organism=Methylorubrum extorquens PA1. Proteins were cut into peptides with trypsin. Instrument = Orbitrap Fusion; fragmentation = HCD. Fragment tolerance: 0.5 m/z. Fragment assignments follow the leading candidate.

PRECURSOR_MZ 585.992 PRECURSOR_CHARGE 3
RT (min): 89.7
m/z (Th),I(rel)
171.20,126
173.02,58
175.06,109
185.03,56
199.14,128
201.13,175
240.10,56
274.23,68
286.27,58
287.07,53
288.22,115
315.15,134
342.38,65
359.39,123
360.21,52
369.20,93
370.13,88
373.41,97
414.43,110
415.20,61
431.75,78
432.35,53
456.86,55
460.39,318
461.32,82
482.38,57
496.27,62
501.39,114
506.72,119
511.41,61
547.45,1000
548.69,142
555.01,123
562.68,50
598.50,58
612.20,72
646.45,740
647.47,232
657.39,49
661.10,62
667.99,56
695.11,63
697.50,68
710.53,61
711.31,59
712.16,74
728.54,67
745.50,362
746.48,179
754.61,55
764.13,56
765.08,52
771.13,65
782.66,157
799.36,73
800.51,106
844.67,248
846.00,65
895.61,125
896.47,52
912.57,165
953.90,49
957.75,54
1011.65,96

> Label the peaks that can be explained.
201.13 b2, 274.23 y5^2, 288.22 y2, 315.15 b3, 342.38 y3-17, 359.39 y3, 373.41 y7^2, 456.86 b9^2, 460.39 y4, 461.32 y4 isotope, 506.72 b10^2 or y10-17^2, 547.45 y5, 646.45 y6, 647.47 y6 isotope, 657.39 b6, 745.50 y7, 746.48 y7 isotope, 782.66 b16-18^2, 799.36 b8, 844.67 y8, 912.57 b9, 957.75 y9, 1011.65 b10

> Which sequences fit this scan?
AENVENAALVVVSTAIR (prob. 0.99)

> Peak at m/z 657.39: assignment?
m/z 657.39 is assigned as b6, that is, the first 6 residues (AENVEN), charge 1+.

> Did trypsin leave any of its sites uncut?
No, none.

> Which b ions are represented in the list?
b2, b3, b6, b8, b9 and b10.